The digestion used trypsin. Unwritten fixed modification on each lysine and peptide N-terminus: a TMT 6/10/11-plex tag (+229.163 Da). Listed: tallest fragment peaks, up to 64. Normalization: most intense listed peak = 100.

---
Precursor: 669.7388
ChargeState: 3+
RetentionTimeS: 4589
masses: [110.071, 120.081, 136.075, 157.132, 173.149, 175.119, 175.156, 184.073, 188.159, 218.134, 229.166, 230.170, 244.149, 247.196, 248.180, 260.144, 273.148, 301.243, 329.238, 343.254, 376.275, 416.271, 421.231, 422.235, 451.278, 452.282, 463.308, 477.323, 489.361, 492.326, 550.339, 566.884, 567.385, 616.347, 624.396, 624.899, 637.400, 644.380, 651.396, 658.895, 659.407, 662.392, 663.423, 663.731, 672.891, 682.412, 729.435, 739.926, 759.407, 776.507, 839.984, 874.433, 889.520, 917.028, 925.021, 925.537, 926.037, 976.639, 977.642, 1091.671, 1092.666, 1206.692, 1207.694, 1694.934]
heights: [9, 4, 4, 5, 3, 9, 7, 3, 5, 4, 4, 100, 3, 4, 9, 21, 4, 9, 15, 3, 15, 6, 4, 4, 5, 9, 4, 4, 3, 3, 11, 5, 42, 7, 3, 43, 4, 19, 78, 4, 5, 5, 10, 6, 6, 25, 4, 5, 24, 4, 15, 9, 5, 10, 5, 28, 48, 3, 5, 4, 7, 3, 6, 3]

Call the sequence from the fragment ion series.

With m/z 669.7388 and charge 3+, the precursor has a neutral mass of 2006.195 Da.

Beginning at water plus a proton (19.018), read the y ions from the C-terminus:
y1 376.275: +357.257 = K(+229.16)
y2 463.308: +87.033 = S
y3 550.339: +87.031 = S
y4 663.423: +113.084 = L/I
y5 776.507: +113.084 = L/I
Difference between MH+ and the last y ion: 1230.69 = unidentified residues

b series read N-terminus first; origin at a proton (1.007):
b1 329.238: +328.231 = V with the terminal +229.16
b2 416.271: +87.033 = S
b4 644.380: +228.109 = perhaps D + L/I, or E + V, or M + P (order unknown)
b5 759.407: +115.027 = perhaps D
b6 874.433: +115.026 = D

Given the precursor mass, the b ion at 874.433 and the y ion at 776.507 break bonds that are 357.27 apart: K(+229.16)

From these steps alone: VS<gap 228.109><gap 115.027>DKLLSSK. Leu and Ile weigh the same, so both are written L.

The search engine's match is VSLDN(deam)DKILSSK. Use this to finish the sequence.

The gap of 228.109 is LD, calculated 228.111.
The gap of 115.027 is N(deam), calculated 115.027.
The whole peptide comes to 2006.187 Da, against 2006.195 measured.

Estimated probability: 99%
Peak identities:
y1	376.275
y2	463.308
y3	550.339
y4	663.423
y5	776.507
y6++	567.385
y7++	624.899
y8++	682.412
y9++	739.926
y11++	839.984
b1	329.238
b2	416.271
b4	644.380
b5	759.407
b6	874.433
b7++	616.347
b8++	672.891
b9++	729.435
a1	301.243
precursor-H2O+++	663.731
cleaved tag	230.170